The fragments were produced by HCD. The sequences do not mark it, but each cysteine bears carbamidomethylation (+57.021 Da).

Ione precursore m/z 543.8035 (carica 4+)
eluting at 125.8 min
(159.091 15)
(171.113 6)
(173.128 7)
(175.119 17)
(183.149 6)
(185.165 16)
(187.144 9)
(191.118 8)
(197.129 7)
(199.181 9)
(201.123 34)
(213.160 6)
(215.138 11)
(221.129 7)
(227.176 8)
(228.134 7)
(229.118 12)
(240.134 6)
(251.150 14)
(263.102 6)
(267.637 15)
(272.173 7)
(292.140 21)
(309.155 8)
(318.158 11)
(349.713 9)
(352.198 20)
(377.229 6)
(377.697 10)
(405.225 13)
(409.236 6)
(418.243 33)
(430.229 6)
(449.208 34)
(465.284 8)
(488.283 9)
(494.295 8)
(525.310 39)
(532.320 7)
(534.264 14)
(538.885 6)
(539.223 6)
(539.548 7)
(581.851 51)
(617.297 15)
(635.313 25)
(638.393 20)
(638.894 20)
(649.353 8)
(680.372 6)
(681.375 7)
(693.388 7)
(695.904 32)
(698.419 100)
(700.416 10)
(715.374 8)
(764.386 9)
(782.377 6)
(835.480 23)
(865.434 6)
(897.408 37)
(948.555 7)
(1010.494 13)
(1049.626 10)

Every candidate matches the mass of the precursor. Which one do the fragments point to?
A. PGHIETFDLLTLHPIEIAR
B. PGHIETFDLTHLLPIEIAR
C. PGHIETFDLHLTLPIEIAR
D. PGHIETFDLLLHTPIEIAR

(A)

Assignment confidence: firm, 99%
Peak labels: {"175.119": "y1", "187.144": "LT-CO internal", "197.129": "LT-H2O internal", "199.181": "LL-CO internal", "201.123": "DL-CO internal", "215.138": "LT internal", "227.176": "LL internal", "229.118": "DL internal", "251.150": "HI internal", "263.102": "FD internal", "267.637": "b5(2+)", "292.140": "b3", "309.155": "b6-H2O(2+)", "318.158": "b6(2+)", "349.713": "y6(2+)", "352.198": "TLH internal", "377.229": "a4", "405.225": "b4", "409.236": "y7-H2O(2+)", "418.243": "y7(2+)", "449.208": "b8(2+)", "465.284": "LTLH internal", "488.283": "y4", "525.310": "y9(2+)", "534.264": "b5", "539.548": "precursor-NH3(4+)", "581.851": "y10(2+)", "617.297": "b6-H2O", "635.313": "b6", "638.393": "y11(2+)", "638.894": "y11(2+)+i", "695.904": "y12(2+)", "698.419": "y6", "782.377": "b7", "835.480": "y7", "897.408": "b8", "948.555": "y8", "1010.494": "b9"}